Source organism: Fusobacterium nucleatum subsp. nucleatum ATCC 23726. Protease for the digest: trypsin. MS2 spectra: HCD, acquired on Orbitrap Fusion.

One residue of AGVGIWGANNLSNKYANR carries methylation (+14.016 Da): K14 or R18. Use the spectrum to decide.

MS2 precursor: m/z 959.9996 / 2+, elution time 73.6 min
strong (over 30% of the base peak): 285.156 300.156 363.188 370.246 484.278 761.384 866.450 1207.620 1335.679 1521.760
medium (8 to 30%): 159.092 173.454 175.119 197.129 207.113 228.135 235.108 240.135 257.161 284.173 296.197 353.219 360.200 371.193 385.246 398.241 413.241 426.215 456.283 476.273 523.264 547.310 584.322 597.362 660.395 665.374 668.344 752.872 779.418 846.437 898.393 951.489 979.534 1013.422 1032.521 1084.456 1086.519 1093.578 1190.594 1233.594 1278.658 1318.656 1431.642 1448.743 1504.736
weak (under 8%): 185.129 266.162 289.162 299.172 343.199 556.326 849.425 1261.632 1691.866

A modification at K14 accounts for y1 at 175.119, y3 at 360.200 and y4 at 523.264, whereas one at R18 does not. The modification lies on K14, hence AGVGIWGANNLSNK[Methyl]YANR.

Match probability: 90%
Matched peaks:
159.092: immonium W
175.119: y1
207.113: int. YA-CO
228.135: b3
235.108: int. YA
257.161: a4
285.156: b4
289.162: y2
360.200: y3
370.246: a5
398.241: b5
523.264: y4
556.326: a6
584.322: b6
665.374: y5
668.344: y12++
752.872: y13-NH3++
761.384: y13++
779.418: y6
846.437: y15++
849.425: y7-NH3
866.450: y7
951.489: parent-NH3++
979.534: y8
1093.578: y9
1190.594: y10-NH3
1207.620: y10
1261.632: y11-NH3
1278.658: y11
1318.656: y12-NH3
1335.679: y12
1504.736: y13-NH3
1521.760: y13
1691.866: y15